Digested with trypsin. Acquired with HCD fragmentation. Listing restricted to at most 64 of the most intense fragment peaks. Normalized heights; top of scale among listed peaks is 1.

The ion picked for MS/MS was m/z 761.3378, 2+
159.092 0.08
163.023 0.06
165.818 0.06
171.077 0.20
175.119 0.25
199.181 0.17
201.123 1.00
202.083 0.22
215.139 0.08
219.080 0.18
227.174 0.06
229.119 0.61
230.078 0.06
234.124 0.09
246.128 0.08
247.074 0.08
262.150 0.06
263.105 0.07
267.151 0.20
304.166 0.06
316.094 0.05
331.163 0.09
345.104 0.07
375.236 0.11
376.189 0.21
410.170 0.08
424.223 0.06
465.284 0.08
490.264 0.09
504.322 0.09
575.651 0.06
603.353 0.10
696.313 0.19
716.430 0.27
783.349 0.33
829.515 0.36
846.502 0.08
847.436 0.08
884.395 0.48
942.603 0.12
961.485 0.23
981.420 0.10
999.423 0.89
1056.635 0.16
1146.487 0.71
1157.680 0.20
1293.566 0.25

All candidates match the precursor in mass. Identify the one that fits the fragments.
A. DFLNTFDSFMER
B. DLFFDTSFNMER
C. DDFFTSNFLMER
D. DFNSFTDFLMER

Answer: B (DLFFDTSFNMER).

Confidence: 0.99
Interpreted peaks:
- 175.12: y1
- 304.17: y2
- 696.31: y5
- 783.35: y6
- 884.40: y7
- 999.42: y8
- 1146.49: y9
- 1293.57: y10
- 229.12: b2
- 376.19: b3
- 981.42: y8-H2O
- 201.12: a2
- 263.11: internal FD
- 410.17: internal FFD